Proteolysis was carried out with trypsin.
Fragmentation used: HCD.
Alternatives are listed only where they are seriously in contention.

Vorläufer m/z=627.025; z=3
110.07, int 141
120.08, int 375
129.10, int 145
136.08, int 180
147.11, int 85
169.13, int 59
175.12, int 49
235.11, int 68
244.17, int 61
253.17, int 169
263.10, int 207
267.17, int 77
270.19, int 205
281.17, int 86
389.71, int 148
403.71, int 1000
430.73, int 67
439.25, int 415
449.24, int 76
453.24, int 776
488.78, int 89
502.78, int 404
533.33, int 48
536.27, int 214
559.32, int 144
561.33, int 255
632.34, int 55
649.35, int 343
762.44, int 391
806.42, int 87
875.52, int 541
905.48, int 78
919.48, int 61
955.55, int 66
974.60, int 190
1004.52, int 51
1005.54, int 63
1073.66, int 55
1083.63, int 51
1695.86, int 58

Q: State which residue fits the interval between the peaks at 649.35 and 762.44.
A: Spacing 113.09 -> leucine or isoleucine (L/I), residue mass 113.08.

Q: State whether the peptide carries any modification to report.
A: No modifications to list.

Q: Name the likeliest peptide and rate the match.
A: LRPGHMNVVLILSNSTK
Conf.: 99%

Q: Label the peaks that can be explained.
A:
  147.11 y1
  449.24 y4
  536.27 y5
  649.35 y6
  762.44 y7
  875.52 y8
  974.60 y9
  1073.66 y10
  270.19 b2
  561.33 b5
  281.17 b5^2
  806.42 b7
  403.71 b7^2
  905.48 b8
  453.24 b8^2
  502.78 b9^2
  559.32 b10^2
  129.10 y1-H2O
  253.17 b2-NH3
  175.12 b3-H2O^2
  533.33 a5
  110.07 imm(H)

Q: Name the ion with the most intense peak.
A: For m/z 403.71, the assignment is b7^2: the first 7 residues (LRPGHMN), charge 2+.

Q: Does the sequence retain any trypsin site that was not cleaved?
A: Zero missed sites.